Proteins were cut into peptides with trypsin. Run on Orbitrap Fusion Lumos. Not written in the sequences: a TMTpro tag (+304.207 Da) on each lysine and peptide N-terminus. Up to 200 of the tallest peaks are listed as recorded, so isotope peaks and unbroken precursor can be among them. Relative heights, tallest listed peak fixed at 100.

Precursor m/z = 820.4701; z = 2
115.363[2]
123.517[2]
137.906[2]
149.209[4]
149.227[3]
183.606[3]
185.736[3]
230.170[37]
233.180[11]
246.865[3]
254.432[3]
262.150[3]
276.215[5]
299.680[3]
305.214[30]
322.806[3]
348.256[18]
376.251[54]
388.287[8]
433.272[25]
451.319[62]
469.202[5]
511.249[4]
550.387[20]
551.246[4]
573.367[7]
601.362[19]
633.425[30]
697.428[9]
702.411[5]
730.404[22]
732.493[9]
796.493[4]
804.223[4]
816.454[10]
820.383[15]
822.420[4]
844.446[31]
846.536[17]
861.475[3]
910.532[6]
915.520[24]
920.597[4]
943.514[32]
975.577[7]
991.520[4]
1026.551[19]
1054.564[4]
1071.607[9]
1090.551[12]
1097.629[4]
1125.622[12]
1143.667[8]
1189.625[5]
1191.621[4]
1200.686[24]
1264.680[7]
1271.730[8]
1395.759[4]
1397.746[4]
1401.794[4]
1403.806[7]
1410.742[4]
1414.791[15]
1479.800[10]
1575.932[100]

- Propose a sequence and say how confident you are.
  AGPAENVM[+15.9949]VK (99%)

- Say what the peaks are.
  305.21,cleaved tag
348.26,a1
376.25,b1
433.27,b2
451.32,y1
511.25,int. PAENV
550.39,y2
573.37,a4
601.36,b4
633.43,y3-CH4SO
697.43,y3
702.41,a5
730.40,b5
732.49,y4-CH4SO
796.49,y4
816.45,a6
844.45,b6
846.54,y5-CH4SO
910.53,y5
915.52,a7
943.51,b7
975.58,y6-CH4SO
1026.55,b8-CH4SO
1090.55,b8
1125.62,b9-CH4SO
1143.67,y8-CH4SO
1189.63,b9
1200.69,y9-CH4SO
1264.68,y9

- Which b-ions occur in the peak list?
  b1, b2, b4, b5, b6, b7, b8 and b9.

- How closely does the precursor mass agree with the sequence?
  Compared with the calculated m/z (820.4703), the error amounts to -0.2 ppm.

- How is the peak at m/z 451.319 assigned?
  Identity of m/z 451.319: y1 - the last residue (K), charge 1+.

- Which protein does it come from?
  Myosin-binding protein C, fast-type (Mybpc2, Q5XKE0), residues 928 to 937.